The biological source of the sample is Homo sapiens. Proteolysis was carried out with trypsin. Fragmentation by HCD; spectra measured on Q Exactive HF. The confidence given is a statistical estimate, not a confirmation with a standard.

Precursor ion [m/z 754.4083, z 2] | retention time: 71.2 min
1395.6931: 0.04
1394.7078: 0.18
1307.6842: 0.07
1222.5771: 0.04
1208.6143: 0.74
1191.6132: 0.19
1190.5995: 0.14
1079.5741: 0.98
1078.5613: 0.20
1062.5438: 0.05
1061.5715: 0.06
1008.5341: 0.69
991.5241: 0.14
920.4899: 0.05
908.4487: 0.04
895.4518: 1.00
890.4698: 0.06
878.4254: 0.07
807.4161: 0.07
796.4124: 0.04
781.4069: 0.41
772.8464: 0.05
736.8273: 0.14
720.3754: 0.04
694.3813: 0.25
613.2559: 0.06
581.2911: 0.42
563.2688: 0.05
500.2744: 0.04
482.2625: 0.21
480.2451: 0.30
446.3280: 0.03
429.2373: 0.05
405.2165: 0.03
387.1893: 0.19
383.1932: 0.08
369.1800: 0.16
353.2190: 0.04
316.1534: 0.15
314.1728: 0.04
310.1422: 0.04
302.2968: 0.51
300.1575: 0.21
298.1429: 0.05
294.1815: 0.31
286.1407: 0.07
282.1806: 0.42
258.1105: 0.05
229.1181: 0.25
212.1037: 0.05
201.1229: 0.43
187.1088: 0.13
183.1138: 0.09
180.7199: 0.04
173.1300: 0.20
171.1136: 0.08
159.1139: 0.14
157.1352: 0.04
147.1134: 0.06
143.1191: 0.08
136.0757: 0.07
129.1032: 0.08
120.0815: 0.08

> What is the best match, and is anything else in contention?
LSVEALNSLTGEFK (90%)

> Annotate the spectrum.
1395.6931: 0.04 ?
1394.7078: 0.18 y13
1307.6842: 0.07 y12
1222.5771: 0.04 ?
1208.6143: 0.74 y11
1191.6132: 0.19 y11-H2O isotope
1190.5995: 0.14 y11-H2O
1079.5741: 0.98 y10
1078.5613: 0.20 ?
1062.5438: 0.05 y10-NH3
1061.5715: 0.06 y10-H2O
1008.5341: 0.69 y9
991.5241: 0.14 y9-NH3
920.4899: 0.05 ?
908.4487: 0.04 ?
895.4518: 1.00 y8
890.4698: 0.06 ?
878.4254: 0.07 y8-NH3
807.4161: 0.07 ?
796.4124: 0.04 b8-H2O
781.4069: 0.41 y7
772.8464: 0.05 ?
736.8273: 0.14 ?
720.3754: 0.04 ?
694.3813: 0.25 y6
613.2559: 0.06 ?
581.2911: 0.42 y5
563.2688: 0.05 ?
500.2744: 0.04 b5
482.2625: 0.21 b5-H2O
480.2451: 0.30 y4
446.3280: 0.03 ?
429.2373: 0.05 b4
405.2165: 0.03 y3-H2O
387.1893: 0.19 internal SVEA
383.1932: 0.08 ?
369.1800: 0.16 ?
353.2190: 0.04 ?
316.1534: 0.15 ?
314.1728: 0.04 internal EAL
310.1422: 0.04 ?
302.2968: 0.51 ?
300.1575: 0.21 internal VEA
298.1429: 0.05 ?
294.1815: 0.31 y2
286.1407: 0.07 ?
282.1806: 0.42 b3-H2O
258.1105: 0.05 ?
229.1181: 0.25 internal VE
212.1037: 0.05 ?
201.1229: 0.43 b2
187.1088: 0.13 internal SV
183.1138: 0.09 b2-H2O
180.7199: 0.04 ?
173.1300: 0.20 a2
171.1136: 0.08 ?
159.1139: 0.14 internal SV-CO
157.1352: 0.04 ?
147.1134: 0.06 y1
143.1191: 0.08 ?
136.0757: 0.07 ?
129.1032: 0.08 y1-H2O
120.0815: 0.08 imm(F)
Likely co-fragmented peptide: VADALTNAVAHVDDM[+15.9949]PNALSALSDLHAHK [z=4] - b2 171.1136, b3 286.1407, y6 720.3754, y7 807.4161, y8 920.4899, y10 1078.5613